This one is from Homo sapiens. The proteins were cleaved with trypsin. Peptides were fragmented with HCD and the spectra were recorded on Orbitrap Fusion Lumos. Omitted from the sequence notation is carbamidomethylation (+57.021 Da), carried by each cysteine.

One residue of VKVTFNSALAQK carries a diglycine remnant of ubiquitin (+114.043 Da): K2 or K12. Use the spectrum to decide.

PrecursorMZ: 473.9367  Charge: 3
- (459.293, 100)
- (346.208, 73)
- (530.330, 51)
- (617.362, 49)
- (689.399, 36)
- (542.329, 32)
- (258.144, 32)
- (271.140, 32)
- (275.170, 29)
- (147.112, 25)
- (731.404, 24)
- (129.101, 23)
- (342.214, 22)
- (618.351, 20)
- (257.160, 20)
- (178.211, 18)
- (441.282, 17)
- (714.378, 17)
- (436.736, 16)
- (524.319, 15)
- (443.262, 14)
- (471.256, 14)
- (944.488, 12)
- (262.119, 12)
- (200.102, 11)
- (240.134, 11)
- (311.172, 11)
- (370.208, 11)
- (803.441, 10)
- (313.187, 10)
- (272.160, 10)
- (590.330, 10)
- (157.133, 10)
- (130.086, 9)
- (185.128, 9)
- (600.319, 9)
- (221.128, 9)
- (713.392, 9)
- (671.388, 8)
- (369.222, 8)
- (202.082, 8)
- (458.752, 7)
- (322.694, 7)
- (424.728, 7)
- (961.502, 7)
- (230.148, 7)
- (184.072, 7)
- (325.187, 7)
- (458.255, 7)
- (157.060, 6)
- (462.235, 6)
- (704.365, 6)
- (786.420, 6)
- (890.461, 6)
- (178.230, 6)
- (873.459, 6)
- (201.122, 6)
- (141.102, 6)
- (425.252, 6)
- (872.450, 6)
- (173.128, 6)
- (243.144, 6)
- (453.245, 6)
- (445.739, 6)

The location is K2: VK(gg)VTFNSALAQK. The observation of y(3) at 346.208, y(4) at 459.293 and y(5) at 530.330 is consistent with K2 and inconsistent with K12.

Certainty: 0.98
Assignments: 147.112 -> y(1) | 275.170 -> y(2) | 346.208 -> y(3) | 459.293 -> y(4) | 230.148 -> y(4)^2 | 530.330 -> y(5) | 617.362 -> y(6) | 731.404 -> y(7) | 342.214 -> b(2) | 441.282 -> b(3) | 542.329 -> b(4) | 689.399 -> b(5) | 803.441 -> b(6) | 445.739 -> b(7)^2 | 961.502 -> b(8) | 129.101 -> y(1)-18 | 130.086 -> y(1)-17 | 257.160 -> y(2)-18 | 258.144 -> y(2)-17 | 713.392 -> y(7)-18 | 714.378 -> y(7)-17 | 325.187 -> b(2)-17 | 524.319 -> b(4)-18 | 671.388 -> b(5)-18 | 786.420 -> b(6)-17 | 436.736 -> b(7)-18^2 | 944.488 -> b(8)-17 | 157.133 -> int. AL-28 | 173.128 -> int. VT-28 | 184.072 -> int. NS-18 | 185.128 -> int. AL | 200.102 -> int. AQ | 201.122 -> int. VT | 202.082 -> int. NS | 262.119 -> int. FN | 272.160 -> int. SAL | 313.187 -> int. LAQ | 425.252 -> int. K(gg)VT-18 | 443.262 -> int. K(gg)VT | 462.235 -> int. VTFN | 590.330 -> int. K(gg)VTF